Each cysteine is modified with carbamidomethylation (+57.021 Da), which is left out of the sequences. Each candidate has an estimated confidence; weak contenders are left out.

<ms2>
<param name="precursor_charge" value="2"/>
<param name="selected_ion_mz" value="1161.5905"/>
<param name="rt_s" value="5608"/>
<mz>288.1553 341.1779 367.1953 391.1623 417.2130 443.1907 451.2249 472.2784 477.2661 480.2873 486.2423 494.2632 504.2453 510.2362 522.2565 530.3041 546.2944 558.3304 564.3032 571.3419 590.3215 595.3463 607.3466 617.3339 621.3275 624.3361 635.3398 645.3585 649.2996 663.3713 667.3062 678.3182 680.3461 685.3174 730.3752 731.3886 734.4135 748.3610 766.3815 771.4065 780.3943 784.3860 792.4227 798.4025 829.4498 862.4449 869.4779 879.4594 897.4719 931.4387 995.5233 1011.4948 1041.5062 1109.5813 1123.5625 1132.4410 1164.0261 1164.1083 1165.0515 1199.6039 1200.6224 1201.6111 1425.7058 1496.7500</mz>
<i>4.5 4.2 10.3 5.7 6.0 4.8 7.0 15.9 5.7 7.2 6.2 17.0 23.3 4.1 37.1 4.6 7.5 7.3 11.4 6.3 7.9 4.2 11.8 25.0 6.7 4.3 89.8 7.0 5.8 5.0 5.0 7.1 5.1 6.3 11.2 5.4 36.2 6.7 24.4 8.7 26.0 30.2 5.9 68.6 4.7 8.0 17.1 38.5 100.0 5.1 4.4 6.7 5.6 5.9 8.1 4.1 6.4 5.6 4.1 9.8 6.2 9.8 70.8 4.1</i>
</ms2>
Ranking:
1) YASSLIYVPEPWSVYSLYGK, fairly confident
Elemental formula: C113H160N22O31; Calculated monoisotopic mass: 2321.1620 Da; Explained intensity: 63%; Cleavages seen: 9 of 19; Observed mass: 2321.166 Da; Order taken from the database: Y1-L5, P9-E10, P11-S13, Y15-S16, Y18-K20
Interpreted peaks: 288.16 = int(SSL), 367.20 = y3, 391.16 = b4-H2O, 480.29 = y4, 494.26 = a5, 504.25 = b5-H2O, 510.24 = int(PEPW), 522.26 = b5, 607.35 = a6, 617.33 = b6-H2O, 635.34 = b6, 730.38 = y6, 780.39 = b7-H2O, 798.40 = b7, 829.45 = y7, 869.48 = a8, 879.46 = b8-H2O, 897.47 = b8, 1123.56 = b10, 1199.60 = y10, 1425.71 = y12

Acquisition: Sample species: Adineta vaga. Sample details: material: whole animal soluble protein extract. Proteolysis: trypsin. Which instrument? timsTOF Pro.